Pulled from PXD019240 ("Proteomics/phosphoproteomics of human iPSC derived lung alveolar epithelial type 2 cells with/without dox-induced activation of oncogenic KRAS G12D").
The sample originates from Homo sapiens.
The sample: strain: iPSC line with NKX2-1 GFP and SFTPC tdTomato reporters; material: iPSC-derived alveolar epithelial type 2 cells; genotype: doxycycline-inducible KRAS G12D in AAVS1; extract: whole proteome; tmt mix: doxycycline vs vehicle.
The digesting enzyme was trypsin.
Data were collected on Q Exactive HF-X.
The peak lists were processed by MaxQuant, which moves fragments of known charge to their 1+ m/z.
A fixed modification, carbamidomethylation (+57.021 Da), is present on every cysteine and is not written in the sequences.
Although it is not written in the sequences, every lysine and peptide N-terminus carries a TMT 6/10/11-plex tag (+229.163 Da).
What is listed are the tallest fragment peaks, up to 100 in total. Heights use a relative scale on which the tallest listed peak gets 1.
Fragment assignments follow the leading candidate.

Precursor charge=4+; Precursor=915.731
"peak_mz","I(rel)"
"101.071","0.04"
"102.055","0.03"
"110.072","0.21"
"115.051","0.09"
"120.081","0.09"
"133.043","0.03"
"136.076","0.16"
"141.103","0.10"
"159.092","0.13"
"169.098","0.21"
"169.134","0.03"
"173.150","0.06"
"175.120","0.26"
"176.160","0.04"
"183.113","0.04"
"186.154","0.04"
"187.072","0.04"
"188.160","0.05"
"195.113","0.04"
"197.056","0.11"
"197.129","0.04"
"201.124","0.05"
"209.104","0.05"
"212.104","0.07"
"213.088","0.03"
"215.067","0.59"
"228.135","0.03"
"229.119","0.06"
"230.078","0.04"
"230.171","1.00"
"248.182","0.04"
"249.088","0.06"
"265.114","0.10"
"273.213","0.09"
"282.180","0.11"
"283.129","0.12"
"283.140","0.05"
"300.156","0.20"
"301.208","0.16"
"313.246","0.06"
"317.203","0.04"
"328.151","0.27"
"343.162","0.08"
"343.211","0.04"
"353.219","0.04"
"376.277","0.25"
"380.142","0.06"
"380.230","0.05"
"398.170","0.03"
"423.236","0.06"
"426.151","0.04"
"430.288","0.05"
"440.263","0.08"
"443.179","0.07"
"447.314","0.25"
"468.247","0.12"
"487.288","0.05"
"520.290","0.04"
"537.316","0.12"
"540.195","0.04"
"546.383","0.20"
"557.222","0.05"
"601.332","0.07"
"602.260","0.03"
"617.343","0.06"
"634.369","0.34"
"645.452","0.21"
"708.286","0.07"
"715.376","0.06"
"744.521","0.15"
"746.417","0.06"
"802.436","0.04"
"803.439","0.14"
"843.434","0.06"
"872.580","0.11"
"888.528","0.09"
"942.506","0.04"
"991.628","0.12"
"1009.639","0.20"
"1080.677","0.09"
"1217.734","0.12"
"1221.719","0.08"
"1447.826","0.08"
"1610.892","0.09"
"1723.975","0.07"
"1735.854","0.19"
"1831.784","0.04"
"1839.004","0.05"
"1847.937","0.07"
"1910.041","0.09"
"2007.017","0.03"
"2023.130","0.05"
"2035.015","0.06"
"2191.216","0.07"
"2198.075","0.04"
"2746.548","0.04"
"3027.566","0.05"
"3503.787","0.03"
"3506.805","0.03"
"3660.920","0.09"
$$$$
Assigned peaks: 230.171 is tag ion; 634.369 is y6+; 175.120 is y1+; 136.076 is Imm-Y; 301.208 is b1+; 159.092 is Imm-W; 537.316 is y5+; 991.628 is y7+; 273.213 is a1+; 440.263 is y4+; 1221.719 is y9+; 1847.937 is b11+; 601.332 is b3+; 843.434 is b5+; 715.376 is b4+; 617.343 is y6-NH3+; 423.236 is y4-NH3+; 487.288 is b2+; 520.290 is y5-NH3+; 101.071 is Imm-Q; 942.506 is b6+; 343.211 is y3+; 102.055 is Imm-E; 133.043 is Imm-C(cam)
Top hit: AWNNQVCCKDLWYLETEKPPPPAR
P(correct): 0.99
Modified residues: only the fixed ones
Theoretical neutral mass: 3658.8997 Da
Intensity explained: 32%
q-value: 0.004
Source protein: Host cell factor 1 (HCFC1, P51610)
Protein's organism: Homo sapiens
Neutral mass: 3658.895 Da